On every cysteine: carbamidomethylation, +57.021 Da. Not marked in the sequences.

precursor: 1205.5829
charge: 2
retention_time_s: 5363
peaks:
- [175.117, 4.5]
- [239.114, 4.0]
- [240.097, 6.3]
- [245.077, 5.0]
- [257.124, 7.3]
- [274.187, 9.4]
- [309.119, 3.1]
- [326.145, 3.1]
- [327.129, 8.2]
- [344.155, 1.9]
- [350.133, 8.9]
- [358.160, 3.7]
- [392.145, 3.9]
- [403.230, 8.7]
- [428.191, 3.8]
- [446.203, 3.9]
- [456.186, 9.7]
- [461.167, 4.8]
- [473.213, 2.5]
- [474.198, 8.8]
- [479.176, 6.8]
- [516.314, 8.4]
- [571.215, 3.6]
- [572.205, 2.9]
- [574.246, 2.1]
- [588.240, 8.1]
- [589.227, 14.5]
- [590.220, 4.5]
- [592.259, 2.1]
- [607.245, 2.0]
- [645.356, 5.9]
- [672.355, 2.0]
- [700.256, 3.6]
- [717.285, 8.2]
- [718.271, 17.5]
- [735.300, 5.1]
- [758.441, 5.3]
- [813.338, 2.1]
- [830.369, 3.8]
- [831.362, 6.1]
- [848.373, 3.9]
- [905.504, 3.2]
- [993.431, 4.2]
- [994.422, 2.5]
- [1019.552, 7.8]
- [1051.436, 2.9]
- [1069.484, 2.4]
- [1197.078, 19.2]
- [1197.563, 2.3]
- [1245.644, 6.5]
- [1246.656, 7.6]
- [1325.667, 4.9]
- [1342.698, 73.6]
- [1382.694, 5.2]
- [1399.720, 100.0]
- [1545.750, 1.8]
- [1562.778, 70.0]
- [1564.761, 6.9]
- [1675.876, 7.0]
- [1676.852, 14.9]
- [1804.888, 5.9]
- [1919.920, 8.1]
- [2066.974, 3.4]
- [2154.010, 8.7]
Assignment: QQSFDEIYGPPENFLEIEVR
Estimated confidence: firm
Modifications: none | Mass error: +1.0 ppm | Share of listed intensity explained: 87% | Protein: Sorting nexin-3 (SMACR_12098, A0A8S8ZN66) | Taxon: Sordaria macrospora | Neutral mass: 2409.151 Da | Stretches of unproven order: P11-E12
Peaks accounted for:
1399.720	y12
1342.698	y11
1562.778	y13
1197.078	parent-NH3^2+
718.271	b6-NH3
589.227	b5-NH3
274.187	y2
350.133	internal SFD
474.198	b4-NH3
403.230	y3
2154.010	y18
516.314	y4
717.285	b6-H2O
327.129	b3-NH3
1919.920	y16
588.240	b5-H2O
1019.552	y8
1246.656	y10 13C
257.124	b2
1675.876	y14
479.176	internal SFDE
1245.644	y10
240.097	b2-NH3
831.362	b7-NH3
1804.888	y15
645.356	y5
758.441	y6
1382.694	y12-NH3
735.300	b6
245.077	internal DE
1325.667	y11-NH3
175.117	y1
993.431	b8-H2O
239.114	b2-H2O
392.145	internal FDE
848.373	b7
830.369	b7-H2O
358.160	internal DEI
2066.974	y17
905.504	y7
326.145	b3-H2O
1051.436	b9-NH3
473.213	b4-H2O
994.422	b8-NH3
344.155	b3
1545.750	y13-NH3

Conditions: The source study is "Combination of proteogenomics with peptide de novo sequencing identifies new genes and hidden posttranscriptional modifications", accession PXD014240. The sample was taken from Sordaria macrospora. Digestion was done with trypsin.